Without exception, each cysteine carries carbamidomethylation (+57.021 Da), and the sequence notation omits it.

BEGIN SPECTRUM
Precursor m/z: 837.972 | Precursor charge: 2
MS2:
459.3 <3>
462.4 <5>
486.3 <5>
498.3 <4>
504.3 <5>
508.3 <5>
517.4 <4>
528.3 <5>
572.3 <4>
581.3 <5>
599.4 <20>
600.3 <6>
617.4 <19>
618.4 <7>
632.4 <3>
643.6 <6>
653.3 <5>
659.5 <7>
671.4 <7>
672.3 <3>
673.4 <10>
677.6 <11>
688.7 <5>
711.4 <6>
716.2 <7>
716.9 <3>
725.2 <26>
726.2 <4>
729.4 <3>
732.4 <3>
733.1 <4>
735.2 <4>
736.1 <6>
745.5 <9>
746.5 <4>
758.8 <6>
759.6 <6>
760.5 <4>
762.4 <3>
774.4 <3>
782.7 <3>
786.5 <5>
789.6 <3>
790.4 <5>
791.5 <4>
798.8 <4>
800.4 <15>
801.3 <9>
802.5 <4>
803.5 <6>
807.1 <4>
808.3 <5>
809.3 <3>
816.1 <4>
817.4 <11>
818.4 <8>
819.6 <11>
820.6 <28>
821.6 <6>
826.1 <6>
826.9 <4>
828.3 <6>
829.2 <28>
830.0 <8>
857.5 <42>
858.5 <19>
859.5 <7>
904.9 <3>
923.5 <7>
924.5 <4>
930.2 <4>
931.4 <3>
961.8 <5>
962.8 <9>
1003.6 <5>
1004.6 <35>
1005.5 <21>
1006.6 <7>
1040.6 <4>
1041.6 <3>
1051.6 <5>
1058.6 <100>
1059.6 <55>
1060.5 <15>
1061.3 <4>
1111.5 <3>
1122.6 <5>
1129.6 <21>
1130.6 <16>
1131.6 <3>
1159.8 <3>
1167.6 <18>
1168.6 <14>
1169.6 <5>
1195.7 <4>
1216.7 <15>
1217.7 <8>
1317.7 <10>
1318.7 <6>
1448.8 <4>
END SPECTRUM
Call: IIMTSAPDTGLLTTIK [99%]
Elemental formula: C74H131N17O24S
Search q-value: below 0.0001
Neutral mass: 1673.929 Da
Order not fixed by the main ion series: P7-T9, G10-L12, T13-K16
Identified fragments:
- y10, 1058.6
- y10 M+1, 1059.6
- p-H2O++, 829.2
- y14++, 725.2
- y11, 1129.6
- b6-H2O, 599.4
- b6, 617.4
- y11 M+1, 1130.6
- y12, 1216.7
- y13, 1317.7
- y7, 745.5
- y12 M+1, 1217.7
- b6 M+1, 618.4
- b6-H2O M+1, 600.3
- y13 M+1, 1318.7
- y4, 462.4
- b5-H2O, 528.3
- y14, 1448.8
- y7 M+1, 746.5
- b12-H2O, 1195.7
- b4, 459.3

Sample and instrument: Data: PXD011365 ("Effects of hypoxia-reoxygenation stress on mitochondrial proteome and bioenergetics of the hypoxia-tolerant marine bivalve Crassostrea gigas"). Sample: Magallana gigas. Experimental condition: material: gill mitochondria; extract: phosphoprotein-enriched mitochondrial proteins. The digestion used trypsin. MS2 resolution: low (0.5 m/z tolerance).